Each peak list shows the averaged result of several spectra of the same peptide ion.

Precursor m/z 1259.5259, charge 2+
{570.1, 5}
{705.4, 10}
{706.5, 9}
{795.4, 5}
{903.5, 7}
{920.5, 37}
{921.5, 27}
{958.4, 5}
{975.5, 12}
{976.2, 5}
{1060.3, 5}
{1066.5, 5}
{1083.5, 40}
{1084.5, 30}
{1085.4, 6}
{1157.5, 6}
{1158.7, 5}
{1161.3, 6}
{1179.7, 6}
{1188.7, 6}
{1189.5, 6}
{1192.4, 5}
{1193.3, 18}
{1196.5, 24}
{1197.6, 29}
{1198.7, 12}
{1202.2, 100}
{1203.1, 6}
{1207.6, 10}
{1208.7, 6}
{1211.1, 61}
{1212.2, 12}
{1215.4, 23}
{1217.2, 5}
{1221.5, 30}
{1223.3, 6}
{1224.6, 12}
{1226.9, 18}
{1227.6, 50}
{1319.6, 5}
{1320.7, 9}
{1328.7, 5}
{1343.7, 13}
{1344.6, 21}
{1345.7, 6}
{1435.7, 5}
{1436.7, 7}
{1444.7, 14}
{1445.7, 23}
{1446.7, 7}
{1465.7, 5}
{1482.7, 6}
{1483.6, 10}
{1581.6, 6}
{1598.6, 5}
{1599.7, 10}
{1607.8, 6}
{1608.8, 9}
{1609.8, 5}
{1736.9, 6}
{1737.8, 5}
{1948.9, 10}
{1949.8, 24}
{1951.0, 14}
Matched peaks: y6 = 705.4, y8 +SQ = 920.5, y9 +Y = 1083.5, y10 +L = 1196.5, y11 +F = 1343.7, y12 +T = 1444.7, y13 +Y = 1607.8, y14 +E = 1736.9, y16 +PD = 1948.9, b5 = 570.1, b12 = 1435.7, b13 +Y = 1598.6, y8-NH3 = 903.5, y9-NH3 = 1066.5, y10-NH3 = 1179.7, y13-H2O 2+ = 795.4, b10-H2O = 1157.5, b11-H3PO4 = 1224.6, b13-NH3 = 1581.6, y8 M+1 = 921.5, y9 M+1 = 1084.5, b10-H2O M+1 = 1158.7, y14 M+1 = 1737.8
Top hit: IS[Phospho]SSDPDEYTFLYSQGNSWNK
ID confidence: 0.40
Runners-up: ISS[Phospho]SDPDEYTFLYSQGNSWNK (prob. 0.35); ISSS[Phospho]DPDEYTFLYSQGNSWNK (prob. 0.20)

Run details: Sampled organism(s): Plasmodium falciparum. Precursor fragmentation: CID. Low-resolution MS/MS; allow 0.5 m/z on fragment masses.